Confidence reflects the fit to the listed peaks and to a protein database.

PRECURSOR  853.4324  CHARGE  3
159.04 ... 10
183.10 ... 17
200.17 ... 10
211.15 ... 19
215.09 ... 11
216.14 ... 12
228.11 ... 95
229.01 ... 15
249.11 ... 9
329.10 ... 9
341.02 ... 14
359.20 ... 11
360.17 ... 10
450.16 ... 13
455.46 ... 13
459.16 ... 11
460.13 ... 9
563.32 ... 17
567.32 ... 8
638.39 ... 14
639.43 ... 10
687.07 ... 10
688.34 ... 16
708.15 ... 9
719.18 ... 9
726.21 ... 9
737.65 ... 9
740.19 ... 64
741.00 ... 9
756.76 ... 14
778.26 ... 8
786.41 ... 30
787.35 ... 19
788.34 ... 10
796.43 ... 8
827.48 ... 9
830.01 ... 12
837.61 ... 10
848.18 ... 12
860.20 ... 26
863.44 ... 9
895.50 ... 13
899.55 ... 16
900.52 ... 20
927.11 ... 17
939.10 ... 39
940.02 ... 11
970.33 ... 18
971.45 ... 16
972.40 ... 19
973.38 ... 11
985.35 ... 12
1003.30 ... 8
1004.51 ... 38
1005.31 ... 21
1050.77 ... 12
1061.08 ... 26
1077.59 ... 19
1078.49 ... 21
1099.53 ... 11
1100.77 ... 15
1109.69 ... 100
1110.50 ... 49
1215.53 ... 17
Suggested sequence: LNIPLMSAGMDTVTEHSM(+15.99)AIAIAR
How sure: near certain, 99%
Competing matches: -
Modified residues: oxidation on M18
Chemical formula: C108H184N30O35S3
Calculated mass: 2557.2703 Da
Explained intensity: 43%
Backbone bonds with an ion: 11 of 23
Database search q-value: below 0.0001
Residues whose order the peaks leave open: L1-N2, G9-V13, T14-E15, H16-S17, M18-A21, I22-R24
Assigned peaks:
159.04 ... 10 (unassigned)
183.10 ... 17 (unassigned)
200.17 ... 10 (a2)
211.15 ... 19 (b2-NH3)
215.09 ... 11 (unassigned)
216.14 ... 12 (unassigned)
228.11 ... 95 (b2)
229.01 ... 15 (unassigned)
249.11 ... 9 (unassigned)
329.10 ... 9 (unassigned)
341.02 ... 14 (unassigned)
359.20 ... 11 (y3)
360.17 ... 10 (unassigned)
450.16 ... 13 (unassigned)
455.46 ... 13 (unassigned)
459.16 ... 11 (unassigned)
460.13 ... 9 (unassigned)
563.32 ... 17 (unassigned)
567.32 ... 8 (unassigned)
638.39 ... 14 (unassigned)
639.43 ... 10 (unassigned)
687.07 ... 10 (unassigned)
688.34 ... 16 (unassigned)
708.15 ... 9 (unassigned)
719.18 ... 9 (unassigned)
726.21 ... 9 (unassigned)
737.65 ... 9 (unassigned)
740.19 ... 64 (y21+++)
741.00 ... 9 (unassigned)
756.76 ... 14 (unassigned)
778.26 ... 8 (unassigned)
786.41 ... 30 (unassigned)
787.35 ... 19 (unassigned)
788.34 ... 10 (unassigned)
796.43 ... 8 (unassigned)
827.48 ... 9 (unassigned)
830.01 ... 12 (unassigned)
837.61 ... 10 (unassigned)
848.18 ... 12 (unassigned)
860.20 ... 26 (y16++)
863.44 ... 9 (unassigned)
895.50 ... 13 (y17++)
899.55 ... 16 (b17++)
900.52 ... 20 (unassigned)
927.11 ... 17 (unassigned)
939.10 ... 39 (y18++)
940.02 ... 11 (unassigned)
970.33 ... 18 (unassigned)
971.45 ... 16 (unassigned)
972.40 ... 19 (unassigned)
973.38 ... 11 (unassigned)
985.35 ... 12 (y9)
1003.30 ... 8 (unassigned)
1004.51 ... 38 (y19++)
1005.31 ... 21 (unassigned)
1050.77 ... 12 (unassigned)
1061.08 ... 26 (y20++)
1077.59 ... 19 (unassigned)
1078.49 ... 21 (unassigned)
1099.53 ... 11 (unassigned)
1100.77 ... 15 (b21++ or y21-H2O++)
1109.69 ... 100 (y21++)
1110.50 ... 49 (unassigned)
1215.53 ... 17 (y11)

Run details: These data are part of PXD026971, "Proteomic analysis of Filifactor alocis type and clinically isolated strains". The sample under study is from Filifactor alocis. Recorded for this sample: material: cells; medium: fastidious anaerobe agar; time: 3 days; extract: tryptic digest (PreOmics iST). Digestion was done with trypsin. Acquisition details: instrument Orbitrap Fusion, fragmentation HCD. Fragment masses are of low resolution, good to about 0.5 m/z.